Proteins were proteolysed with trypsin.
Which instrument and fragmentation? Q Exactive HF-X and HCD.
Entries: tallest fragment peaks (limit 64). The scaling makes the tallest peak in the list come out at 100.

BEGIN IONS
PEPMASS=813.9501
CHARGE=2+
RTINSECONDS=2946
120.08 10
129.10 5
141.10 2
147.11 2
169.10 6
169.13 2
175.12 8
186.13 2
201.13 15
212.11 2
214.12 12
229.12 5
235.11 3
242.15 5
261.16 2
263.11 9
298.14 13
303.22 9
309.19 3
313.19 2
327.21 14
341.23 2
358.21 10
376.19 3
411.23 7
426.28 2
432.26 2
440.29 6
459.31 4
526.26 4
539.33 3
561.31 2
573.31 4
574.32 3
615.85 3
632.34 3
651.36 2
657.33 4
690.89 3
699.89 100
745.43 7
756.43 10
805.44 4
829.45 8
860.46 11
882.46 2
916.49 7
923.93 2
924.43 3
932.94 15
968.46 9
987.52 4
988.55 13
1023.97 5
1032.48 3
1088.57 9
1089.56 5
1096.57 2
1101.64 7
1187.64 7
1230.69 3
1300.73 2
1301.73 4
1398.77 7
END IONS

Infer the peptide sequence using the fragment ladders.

The 2+ precursor ion, m/z 813.9501, has neutral mass 1625.886 Da.

y series, reading in from the C-terminus, initial value water plus a proton (19.018):
y1 175.12: +156.10 = R
y2 303.22: +128.10 = K
y3 432.26: +129.04 = E
y4 561.31: +129.05 = E
y5 632.34: +71.03 = A
y6 745.43: +113.09 = L/I
y7 860.46: +115.03 = D
y8 988.55: +128.09 = K
y9 1101.64: +113.09 = L/I
y10 1230.69: +129.05 = E
y11 1301.73: +71.04 = A
y12 1398.77: +97.04 = P
From the final y ion to the full peptide (MH+): 228.12 = possibly D + L/I, or E + V

b series, N-terminal end first, starting from the mass of a proton (1.007):
b2 229.12: +228.11 = possibly D + L/I, or E + V, or M + P
b? 526.26: +297.14 = residues left unassigned

These singly charged ions give only part of the sequence: (228.11 Da)PAELKDLAEEKR. Any L could be I.

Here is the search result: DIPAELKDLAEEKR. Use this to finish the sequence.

- DI: calculated 228.111, observed 228.11
The peptide's calculated mass is 1625.862 Da.

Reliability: 0.99
Marked peaks:
- 141.10: int. PA-CO
- 169.10: int. PA
- 175.12: y1
- 201.13: a2
- 229.12: b2
- 298.14: int. PAE
- 303.22: y2
- 411.23: int. IPAE
- 432.26: y3
- 526.26: b5
- 539.33: int. PAELK
- 561.31: y4
- 615.85: y10++
- 632.34: y5
- 651.36: y11++
- 690.89: y12-H2O++
- 699.89: y12++
- 745.43: y6
- 756.43: y13++
- 805.44: precursor-NH3++
- 860.46: y7
- 988.55: y8
- 1101.64: y9
- 1230.69: y10
- 1301.73: y11
- 1398.77: y12